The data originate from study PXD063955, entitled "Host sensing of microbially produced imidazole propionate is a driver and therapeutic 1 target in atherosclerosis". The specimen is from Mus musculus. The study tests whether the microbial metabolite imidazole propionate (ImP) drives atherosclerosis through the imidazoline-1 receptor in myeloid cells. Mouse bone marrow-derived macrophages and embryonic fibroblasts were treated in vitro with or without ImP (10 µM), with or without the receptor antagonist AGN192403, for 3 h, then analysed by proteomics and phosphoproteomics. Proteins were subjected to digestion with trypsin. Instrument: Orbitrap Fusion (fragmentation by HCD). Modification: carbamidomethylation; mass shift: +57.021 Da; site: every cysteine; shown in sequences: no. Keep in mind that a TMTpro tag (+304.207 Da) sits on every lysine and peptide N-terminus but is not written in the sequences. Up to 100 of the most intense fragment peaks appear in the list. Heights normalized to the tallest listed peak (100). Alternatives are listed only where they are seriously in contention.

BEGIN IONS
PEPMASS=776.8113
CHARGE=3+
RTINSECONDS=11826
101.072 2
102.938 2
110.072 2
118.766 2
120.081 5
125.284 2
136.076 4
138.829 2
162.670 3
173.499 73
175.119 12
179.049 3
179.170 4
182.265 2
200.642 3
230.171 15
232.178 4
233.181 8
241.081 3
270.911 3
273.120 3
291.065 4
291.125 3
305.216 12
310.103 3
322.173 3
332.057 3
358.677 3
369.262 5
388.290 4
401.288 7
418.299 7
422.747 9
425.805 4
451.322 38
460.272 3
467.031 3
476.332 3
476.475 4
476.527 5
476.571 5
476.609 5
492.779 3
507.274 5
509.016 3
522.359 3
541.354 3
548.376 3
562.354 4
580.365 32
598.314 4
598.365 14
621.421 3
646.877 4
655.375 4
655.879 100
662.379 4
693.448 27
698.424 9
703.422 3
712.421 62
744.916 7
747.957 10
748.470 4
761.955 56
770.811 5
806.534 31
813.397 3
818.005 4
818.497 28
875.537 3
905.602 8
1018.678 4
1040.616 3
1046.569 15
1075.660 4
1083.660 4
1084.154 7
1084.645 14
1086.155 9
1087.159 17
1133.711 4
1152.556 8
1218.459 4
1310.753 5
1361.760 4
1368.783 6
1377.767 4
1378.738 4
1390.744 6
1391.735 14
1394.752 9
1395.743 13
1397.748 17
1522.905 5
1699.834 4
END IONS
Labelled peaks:
ion	m/z
b6 2+	655.879
b7 2+	712.421
b8 2+	761.955
y1	451.322
y2	580.365
y4	806.534
b9 2+	818.497
y3	693.448
b5 2+	598.365
tag ion	305.216
y5	905.602
b8	1522.905
b1 2+	369.262
p-H2O 3+	770.811
b6	1310.753
b2 2+	425.805
y7	1133.711
y2-H2O	562.354
y6	1018.678
b6-H2O 2+	646.877
b7-H2O 2+	703.422
b3 2+	476.332
Sequences that fit:
1. KLTEDDLVLLEK, confident
Mods: only the fixed ones | Chemical formula: C87[13C]21H185N17[15N]6O31 | Precursor error: -0.5 ppm | Protein's organism: Mus musculus | Neutral mass: 2327.412 Da | Stretches of unproven order: E4-D5